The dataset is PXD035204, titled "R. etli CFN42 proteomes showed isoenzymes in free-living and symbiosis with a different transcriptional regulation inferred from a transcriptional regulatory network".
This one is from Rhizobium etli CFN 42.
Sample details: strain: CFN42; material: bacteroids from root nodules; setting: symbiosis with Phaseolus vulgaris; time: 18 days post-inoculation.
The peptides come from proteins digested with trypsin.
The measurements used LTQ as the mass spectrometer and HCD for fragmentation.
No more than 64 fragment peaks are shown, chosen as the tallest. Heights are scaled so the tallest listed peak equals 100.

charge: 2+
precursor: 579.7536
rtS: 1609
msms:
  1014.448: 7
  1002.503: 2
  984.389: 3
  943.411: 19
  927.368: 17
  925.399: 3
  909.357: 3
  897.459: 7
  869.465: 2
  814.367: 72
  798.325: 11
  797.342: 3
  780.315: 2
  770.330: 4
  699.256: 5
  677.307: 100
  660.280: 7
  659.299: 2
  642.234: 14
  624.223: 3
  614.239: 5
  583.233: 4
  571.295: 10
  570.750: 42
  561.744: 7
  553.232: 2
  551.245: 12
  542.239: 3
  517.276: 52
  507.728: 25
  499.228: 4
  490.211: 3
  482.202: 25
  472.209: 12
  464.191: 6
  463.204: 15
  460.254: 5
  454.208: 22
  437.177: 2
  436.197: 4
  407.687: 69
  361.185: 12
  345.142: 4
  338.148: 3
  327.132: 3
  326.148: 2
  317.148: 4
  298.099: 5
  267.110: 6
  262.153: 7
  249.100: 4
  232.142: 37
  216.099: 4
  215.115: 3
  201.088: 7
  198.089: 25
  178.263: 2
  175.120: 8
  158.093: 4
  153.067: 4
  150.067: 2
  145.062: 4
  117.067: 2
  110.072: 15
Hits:
#1 GSAEHC(cam)GVEGR: 0.99
Mods: carbamidomethylation on C6; Theoretical neutral mass: 1157.4884 Da; Precursor error: +3.7 ppm; Explained intensity: 92%; Protein: 2-amino-3-ketobutyrate coenzyme A ligase (kbl, Q2K617); Position in protein: 222-232; Organism: Rhizobium etli; Neutral mass: 1157.493 Da
Fragment matches:
m/z 110.072: immonium H
m/z 117.067: a2
m/z 145.062: b2
m/z 158.093: y1-NH3
m/z 175.120: y1
m/z 198.089: b3-H2O
m/z 201.088: internal AE
m/z 215.115: y2-NH3
m/z 216.099: b3
m/z 232.142: y2
m/z 249.100: internal EH-H2O
m/z 267.110: internal EH
m/z 298.099: internal HC(cam)
m/z 317.148: a4
m/z 327.132: b4-H2O
m/z 338.148: internal AEH
m/z 345.142: b4
m/z 361.185: y3
m/z 407.687: y7^2
m/z 454.208: a5
m/z 460.254: y4
m/z 463.204: y8-H2O^2
m/z 464.191: b9^2
m/z 472.209: y8^2
m/z 482.202: b5
m/z 507.728: y9^2
m/z 517.276: y5
m/z 542.239: y10-H2O^2
m/z 551.245: y10^2
m/z 570.750: parent-H2O^2
m/z 614.239: a6
m/z 624.223: b6-H2O
m/z 642.234: b6
m/z 659.299: y6-H2O
m/z 660.280: y6-NH3
m/z 677.307: y6
m/z 699.256: b7
m/z 770.330: a8
m/z 780.315: b8-H2O
m/z 797.342: y7-NH3
m/z 798.325: b8
m/z 814.367: y7
m/z 909.357: b9-H2O
m/z 925.399: y8-H2O
m/z 927.368: b9
m/z 943.411: y8
m/z 984.389: b10
m/z 1014.448: y9